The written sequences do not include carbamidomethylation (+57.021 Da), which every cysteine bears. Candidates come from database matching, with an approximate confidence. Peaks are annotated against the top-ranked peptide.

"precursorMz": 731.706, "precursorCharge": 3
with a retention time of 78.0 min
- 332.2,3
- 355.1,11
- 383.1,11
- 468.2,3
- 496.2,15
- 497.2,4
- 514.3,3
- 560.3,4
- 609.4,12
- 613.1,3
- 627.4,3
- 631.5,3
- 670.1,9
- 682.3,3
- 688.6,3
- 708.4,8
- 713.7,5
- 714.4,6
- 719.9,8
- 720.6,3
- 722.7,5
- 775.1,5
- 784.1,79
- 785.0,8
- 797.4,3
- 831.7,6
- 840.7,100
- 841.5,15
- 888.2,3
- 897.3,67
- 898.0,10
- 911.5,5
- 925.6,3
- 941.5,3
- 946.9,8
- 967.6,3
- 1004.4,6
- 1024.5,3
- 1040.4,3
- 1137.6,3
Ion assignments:
* 332.2 = y3 +GKK
* 560.3 = y5 +LD
* 967.6 = y8 +YED
* 613.1 = y10++ +TR
* 670.1 = y11++ +N
* 784.1 = y13++ +VE
* 840.7 = y14++ +L
* 897.3 = y15++ +L
* 514.3 = b5
* 627.4 = b6 +L
* 383.1 = b4-H2O
* 496.2 = b5-H2O
* 609.4 = b6-H2O
* 708.4 = b7-H2O
* 497.2 = b5-H2O isotope
Sequence: EGDVLLVENTRYEDLDGKK (confidence 99%)
Modifications: none
Calculated monoisotopic mass: 2192.0961 Da
Cleavages seen: 8 of 18
Organism: Staphylococcus aureus
Residues the ladder does not order: E1-V4, V7-E8, T10-R11, Y12-D14, L15-D16, G17-K19

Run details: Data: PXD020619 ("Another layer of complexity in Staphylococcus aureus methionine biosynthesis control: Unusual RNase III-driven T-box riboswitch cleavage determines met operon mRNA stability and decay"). This sample is of Staphylococcus aureus subsp. aureus str. Newman origin. The digesting enzyme was trypsin. Method used for fragmentation: CID. Fragment m/z values are accurate only to about 0.5.